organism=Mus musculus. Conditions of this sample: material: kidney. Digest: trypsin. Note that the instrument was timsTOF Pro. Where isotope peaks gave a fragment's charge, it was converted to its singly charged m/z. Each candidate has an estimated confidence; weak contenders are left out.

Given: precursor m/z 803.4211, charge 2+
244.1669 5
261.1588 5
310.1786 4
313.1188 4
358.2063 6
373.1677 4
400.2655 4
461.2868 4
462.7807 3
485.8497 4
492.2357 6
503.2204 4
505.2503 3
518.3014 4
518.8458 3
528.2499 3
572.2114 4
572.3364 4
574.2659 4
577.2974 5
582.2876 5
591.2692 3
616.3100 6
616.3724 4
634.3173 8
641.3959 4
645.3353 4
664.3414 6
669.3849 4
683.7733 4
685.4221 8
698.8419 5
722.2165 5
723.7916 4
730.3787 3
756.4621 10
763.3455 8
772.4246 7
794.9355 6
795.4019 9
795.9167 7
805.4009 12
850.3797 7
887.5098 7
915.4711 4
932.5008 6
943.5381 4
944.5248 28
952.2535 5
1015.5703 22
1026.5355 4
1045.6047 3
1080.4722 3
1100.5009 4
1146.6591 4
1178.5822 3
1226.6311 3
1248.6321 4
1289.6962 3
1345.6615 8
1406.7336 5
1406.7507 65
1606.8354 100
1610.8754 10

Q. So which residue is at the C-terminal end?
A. K, lysine.

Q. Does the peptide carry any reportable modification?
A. Yes. Modification entry: hydroxyisobutyrylation on K12.

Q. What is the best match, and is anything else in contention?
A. FLGDSAAGMAIK(hib)NPK
Confidence in the match: 90%
Close rivals: nothing close

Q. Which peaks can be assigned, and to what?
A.
244.1669 → y2
261.1588 → b2
358.2063 → y3
572.3364 → y4
591.2692 → b6
616.3100 → b12-NH3++
664.3414 → y13-H2O++
685.4221 → y5
730.3787 → b14++
756.4621 → y6
850.3797 → b9
887.5098 → y7
944.5248 → y8
1015.5703 → y9
1248.6321 → b12
1345.6615 → y13

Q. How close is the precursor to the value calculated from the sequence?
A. Calc. m/z 803.4189, error +2.8 ppm.

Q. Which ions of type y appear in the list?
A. y2, y3, y4, y5, y6, y7, y8, y9 and y13.